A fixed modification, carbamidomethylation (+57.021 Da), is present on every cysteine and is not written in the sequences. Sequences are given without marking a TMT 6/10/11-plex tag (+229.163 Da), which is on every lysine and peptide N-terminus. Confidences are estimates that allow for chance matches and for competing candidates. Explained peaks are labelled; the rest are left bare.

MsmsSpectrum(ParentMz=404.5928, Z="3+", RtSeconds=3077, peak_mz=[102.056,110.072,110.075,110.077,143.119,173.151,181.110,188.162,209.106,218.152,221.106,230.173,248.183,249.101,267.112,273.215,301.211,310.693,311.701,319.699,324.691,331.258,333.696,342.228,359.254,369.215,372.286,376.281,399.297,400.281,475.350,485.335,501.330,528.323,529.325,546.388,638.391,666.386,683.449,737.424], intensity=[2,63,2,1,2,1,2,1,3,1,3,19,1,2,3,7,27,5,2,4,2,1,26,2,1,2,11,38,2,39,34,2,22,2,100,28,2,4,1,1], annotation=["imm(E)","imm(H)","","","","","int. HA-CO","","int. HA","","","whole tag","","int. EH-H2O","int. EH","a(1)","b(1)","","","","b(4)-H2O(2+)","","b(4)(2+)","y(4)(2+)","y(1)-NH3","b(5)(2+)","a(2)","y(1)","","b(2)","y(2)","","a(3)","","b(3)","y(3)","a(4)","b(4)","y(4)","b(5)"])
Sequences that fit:
  AVEHAVK 0.99
PTMs: only the fixed ones
Molecular formula: C49[13C]8H96N12[15N]2O14
Calculated monoisotopic mass: 1210.7440 Da
Precursor mass error: +10.4 ppm
Share of listed intensity explained: 93%
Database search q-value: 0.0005
Species: Desulfitobacterium hafniense
Precursor neutral mass: 1210.757 Da

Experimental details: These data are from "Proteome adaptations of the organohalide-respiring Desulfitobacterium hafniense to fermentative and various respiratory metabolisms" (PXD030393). Material from Desulfitobacterium hafniense DCB-2 was analysed. Experimental condition: strain: DCB-2; material: cells; extract: OFF-Gel peptide fraction; fraction: 09. The enzyme used for digestion was trypsin. The measurements used Orbitrap Fusion Lumos as the mass spectrometer and HCD for fragmentation.